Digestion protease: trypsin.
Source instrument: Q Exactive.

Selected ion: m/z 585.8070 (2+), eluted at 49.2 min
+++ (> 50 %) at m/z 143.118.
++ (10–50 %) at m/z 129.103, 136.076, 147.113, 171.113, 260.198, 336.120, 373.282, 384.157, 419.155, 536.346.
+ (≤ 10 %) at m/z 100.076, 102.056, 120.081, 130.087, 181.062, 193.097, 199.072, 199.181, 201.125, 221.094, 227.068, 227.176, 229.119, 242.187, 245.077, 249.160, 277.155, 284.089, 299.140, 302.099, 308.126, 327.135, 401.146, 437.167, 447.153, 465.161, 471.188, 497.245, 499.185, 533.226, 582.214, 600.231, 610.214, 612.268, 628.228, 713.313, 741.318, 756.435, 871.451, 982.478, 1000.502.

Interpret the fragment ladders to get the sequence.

The precursor appears at m/z 585.8070 with charge 2+; its neutral mass is 1169.599 Da.

In the y series, reading runs from the C-terminus and begins at water plus a proton (19.018):
y1 147.113: +128.095 = K
y2 260.198: +113.085 = L/I
y3 373.282: +113.084 = L/I
y4 536.346: +163.064 = Y
y6 756.435: +220.089 = a gap (could be G + Y, in either order)
y7 871.451: +115.016 = D
y8 1000.502: +129.051 = E
MH+ - last y ion: 170.10 = a gap (could be A + V, or G + L/I, in either order)

Result: <gap 170.10>ED<gap 220.089>YLLK, incomplete where a mass is shown. Each L may be isoleucine.

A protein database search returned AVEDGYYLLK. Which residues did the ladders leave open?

170.10: AV, 170.106 by calculation
220.089: GY, 220.085 by calculation
Whole peptide: calculated 1169.597 Da, measured 1169.599.

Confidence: secure
Peak assignments:
a2 143.118
imm Y 136.076
b2 171.113
internal DGY 336.120
y2 260.198
y1 147.113
y1-H2O 129.103
y4 536.346
y3 373.282
internal GYY 384.157
y6 756.435
y8 1000.502
y1-NH3 130.087
internal YL 277.155
internal DGYY 499.185
imm E 102.056
internal EDGY 465.161
internal EDG 302.099
internal VE-CO 201.125
internal ED-H2O 227.068
y7 871.451
internal YL-CO 249.160
internal GY-CO 193.097
internal GYYL 497.245
internal VE 229.119
internal EDG-H2O 284.089
internal YY 327.135
internal ED 245.077
internal LL-CO 199.181
y2-H2O 242.187
internal YY-CO 299.140
internal GY 221.094
internal LL 227.176